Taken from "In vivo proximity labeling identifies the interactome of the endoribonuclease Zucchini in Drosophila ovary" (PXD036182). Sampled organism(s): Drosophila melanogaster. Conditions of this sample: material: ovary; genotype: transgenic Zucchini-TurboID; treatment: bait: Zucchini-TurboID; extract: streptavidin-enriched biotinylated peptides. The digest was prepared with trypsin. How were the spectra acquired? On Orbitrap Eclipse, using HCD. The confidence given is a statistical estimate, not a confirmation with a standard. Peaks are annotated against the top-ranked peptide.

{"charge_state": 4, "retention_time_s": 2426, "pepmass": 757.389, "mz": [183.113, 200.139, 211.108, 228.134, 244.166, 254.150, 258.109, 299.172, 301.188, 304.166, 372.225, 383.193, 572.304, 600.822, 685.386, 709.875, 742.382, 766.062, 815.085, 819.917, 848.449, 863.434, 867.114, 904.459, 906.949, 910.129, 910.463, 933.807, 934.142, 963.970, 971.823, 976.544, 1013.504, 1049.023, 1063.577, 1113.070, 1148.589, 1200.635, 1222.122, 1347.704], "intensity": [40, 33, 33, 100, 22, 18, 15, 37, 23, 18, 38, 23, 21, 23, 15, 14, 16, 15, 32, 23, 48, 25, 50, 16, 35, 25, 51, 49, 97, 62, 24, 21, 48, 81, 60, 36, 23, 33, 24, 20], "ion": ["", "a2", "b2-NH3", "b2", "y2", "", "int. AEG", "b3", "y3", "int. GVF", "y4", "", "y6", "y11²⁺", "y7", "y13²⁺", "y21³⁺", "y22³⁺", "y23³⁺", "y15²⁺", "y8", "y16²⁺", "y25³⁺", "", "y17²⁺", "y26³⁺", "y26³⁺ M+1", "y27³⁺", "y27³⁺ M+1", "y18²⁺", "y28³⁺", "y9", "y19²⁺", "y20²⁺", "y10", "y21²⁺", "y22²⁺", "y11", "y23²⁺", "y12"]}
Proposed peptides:
#1 LNAEGVFAKAVNSSGYAFHSKYIAEAGPK	99%
Modifications: none
Share of listed intensity explained: 93%
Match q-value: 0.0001
Measured neutral mass: 3025.527 Da
Stretches of unproven order: G5-V6, G15-Y16, A24-E25, P28-K29